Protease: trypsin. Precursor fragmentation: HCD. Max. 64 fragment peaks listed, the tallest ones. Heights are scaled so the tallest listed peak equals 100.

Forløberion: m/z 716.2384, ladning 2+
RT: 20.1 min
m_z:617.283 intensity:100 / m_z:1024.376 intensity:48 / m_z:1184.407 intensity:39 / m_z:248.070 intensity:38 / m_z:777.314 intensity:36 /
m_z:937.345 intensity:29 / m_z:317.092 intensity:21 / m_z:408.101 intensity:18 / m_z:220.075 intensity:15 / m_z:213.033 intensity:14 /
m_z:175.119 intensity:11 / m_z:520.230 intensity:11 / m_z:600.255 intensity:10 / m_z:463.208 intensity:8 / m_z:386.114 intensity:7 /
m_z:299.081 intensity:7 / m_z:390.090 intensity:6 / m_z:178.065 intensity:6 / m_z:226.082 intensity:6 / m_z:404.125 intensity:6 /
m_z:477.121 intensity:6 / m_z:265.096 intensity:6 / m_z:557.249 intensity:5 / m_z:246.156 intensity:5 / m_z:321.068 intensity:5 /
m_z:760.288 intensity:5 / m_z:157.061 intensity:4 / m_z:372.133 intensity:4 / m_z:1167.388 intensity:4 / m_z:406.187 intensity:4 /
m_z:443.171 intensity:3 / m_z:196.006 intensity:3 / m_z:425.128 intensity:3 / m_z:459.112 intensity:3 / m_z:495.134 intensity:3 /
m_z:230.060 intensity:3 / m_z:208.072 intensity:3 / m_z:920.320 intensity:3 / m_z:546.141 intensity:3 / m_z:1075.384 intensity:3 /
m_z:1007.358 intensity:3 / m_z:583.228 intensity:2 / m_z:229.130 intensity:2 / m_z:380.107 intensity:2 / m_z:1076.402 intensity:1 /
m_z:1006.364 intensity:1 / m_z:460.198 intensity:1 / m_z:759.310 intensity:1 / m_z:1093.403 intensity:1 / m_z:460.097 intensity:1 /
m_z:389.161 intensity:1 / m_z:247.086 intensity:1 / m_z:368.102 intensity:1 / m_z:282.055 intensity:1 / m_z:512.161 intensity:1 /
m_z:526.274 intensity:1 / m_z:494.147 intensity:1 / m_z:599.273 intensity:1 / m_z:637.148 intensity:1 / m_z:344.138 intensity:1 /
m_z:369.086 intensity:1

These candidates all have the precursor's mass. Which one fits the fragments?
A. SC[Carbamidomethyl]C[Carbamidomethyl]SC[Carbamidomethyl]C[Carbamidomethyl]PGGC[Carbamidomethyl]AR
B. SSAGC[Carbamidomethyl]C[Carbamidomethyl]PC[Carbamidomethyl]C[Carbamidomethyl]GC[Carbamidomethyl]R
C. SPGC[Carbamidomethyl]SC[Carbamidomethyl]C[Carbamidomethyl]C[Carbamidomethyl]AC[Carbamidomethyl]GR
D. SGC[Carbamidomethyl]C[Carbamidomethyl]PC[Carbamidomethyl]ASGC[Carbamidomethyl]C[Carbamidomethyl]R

Answer: A (SC[Carbamidomethyl]C[Carbamidomethyl]SC[Carbamidomethyl]C[Carbamidomethyl]PGGC[Carbamidomethyl]AR).

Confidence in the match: 99%
Explained peaks:
m/z 175.119: y1
m/z 220.075: a2
m/z 229.130: y2-NH3
m/z 230.060: b2-H2O
m/z 246.156: y2
m/z 248.070: b2
m/z 321.068: C[Carbamidomethyl]C[Carbamidomethyl] internal
m/z 372.133: C[Carbamidomethyl]PGG internal
m/z 380.107: a3
m/z 389.161: y7++
m/z 390.090: b3-H2O
m/z 406.187: y3
m/z 408.101: b3
m/z 443.171: PGGC[Carbamidomethyl]A internal
m/z 463.208: y4
m/z 477.121: b4-H2O
m/z 495.134: b4
m/z 520.230: y5
m/z 600.255: y6-NH3
m/z 617.283: y6
m/z 637.148: b5-H2O
m/z 760.288: y7-NH3
m/z 777.314: y7
m/z 920.320: y8-NH3
m/z 937.345: y8
m/z 1006.364: y9-H2O
m/z 1007.358: y9-NH3
m/z 1024.376: y9
m/z 1167.388: y10-NH3
m/z 1184.407: y10